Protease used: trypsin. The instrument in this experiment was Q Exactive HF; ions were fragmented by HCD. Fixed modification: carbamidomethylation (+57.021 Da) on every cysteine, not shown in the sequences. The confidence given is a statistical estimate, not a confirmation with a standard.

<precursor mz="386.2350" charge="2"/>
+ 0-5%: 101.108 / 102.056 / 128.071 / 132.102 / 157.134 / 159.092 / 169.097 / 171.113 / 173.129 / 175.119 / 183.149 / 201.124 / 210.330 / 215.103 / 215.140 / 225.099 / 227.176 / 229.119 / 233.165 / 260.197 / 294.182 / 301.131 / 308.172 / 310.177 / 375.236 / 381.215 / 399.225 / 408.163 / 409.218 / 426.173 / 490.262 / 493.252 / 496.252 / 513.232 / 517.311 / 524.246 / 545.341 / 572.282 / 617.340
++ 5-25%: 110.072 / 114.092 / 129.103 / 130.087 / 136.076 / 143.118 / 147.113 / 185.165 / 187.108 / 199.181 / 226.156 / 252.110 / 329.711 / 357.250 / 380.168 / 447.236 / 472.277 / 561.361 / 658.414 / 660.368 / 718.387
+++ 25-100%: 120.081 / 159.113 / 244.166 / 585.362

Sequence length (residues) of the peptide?
Length: 7 residues.

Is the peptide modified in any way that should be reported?
No, nothing to report.

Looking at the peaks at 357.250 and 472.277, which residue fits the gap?
For a gap of 115.027, the match is aspartate (D), with residue mass 115.027.

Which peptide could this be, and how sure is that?
SVLDIPK [98%]

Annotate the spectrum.
  147.113 y(1)
  244.166 y(2)
  357.250 y(3)
  472.277 y(4)
  585.362 y(5)
  187.108 b(2)
  129.103 y(1)-H2O
  130.087 y(1)-NH3
  226.156 y(2)-H2O
  169.097 b(2)-H2O
  159.113 a(2)
  201.124 internal LD-CO
  229.119 internal LD
  101.108 immonium K

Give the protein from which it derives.
Uncharacterized protein LOC116297509 isoform X1 (LOC116297509, A0A6P8HYZ8, Actinia tenebrosa), residues 3055 to 3061.

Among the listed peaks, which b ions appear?
b2.

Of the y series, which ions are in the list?
y1, y2, y3, y4 and y5.

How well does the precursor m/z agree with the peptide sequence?
We calculate m/z 386.2342, so the error is +2.1 ppm.